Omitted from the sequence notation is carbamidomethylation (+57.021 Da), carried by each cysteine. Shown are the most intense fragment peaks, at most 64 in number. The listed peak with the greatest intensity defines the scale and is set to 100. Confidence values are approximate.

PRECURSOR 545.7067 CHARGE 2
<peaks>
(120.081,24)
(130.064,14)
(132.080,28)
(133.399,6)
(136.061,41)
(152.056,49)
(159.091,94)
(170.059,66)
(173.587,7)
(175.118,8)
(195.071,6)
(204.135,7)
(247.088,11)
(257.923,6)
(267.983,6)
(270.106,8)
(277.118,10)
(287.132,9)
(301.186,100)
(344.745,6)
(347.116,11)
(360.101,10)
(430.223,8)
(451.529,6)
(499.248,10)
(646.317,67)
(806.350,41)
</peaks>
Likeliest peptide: WCFS[+79.9663]EPGK
Match confidence: 99%
Modifications: phosphorylation on S4
Elemental formula: C46H64N11O16PS
Calculated mass: 1089.3991 Da
Bonds covered: 4 of 7
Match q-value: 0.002
Protein match: Protein Shroom1 (SHROOM1, Q2M3G4)
Protein positions: 221-228
Assigned peaks: 120.081 (imm F) | 159.091 (imm W) | 204.135 (y2) | 301.186 (y3) | 347.116 (b2) | 430.223 (y4) | 499.248 (y5-H3PO4) | 646.317 (y6-H3PO4) | 806.350 (y7-H3PO4)

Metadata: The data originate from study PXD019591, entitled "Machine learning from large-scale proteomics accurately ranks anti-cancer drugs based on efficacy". Taxonomy: Homo sapiens. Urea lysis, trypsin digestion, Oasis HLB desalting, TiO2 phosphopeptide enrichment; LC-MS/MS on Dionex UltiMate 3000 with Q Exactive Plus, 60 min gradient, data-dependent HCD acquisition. Sample details: material: cancer cell line. Digested with trypsin. Instrument of acquisition: Q Exactive Plus.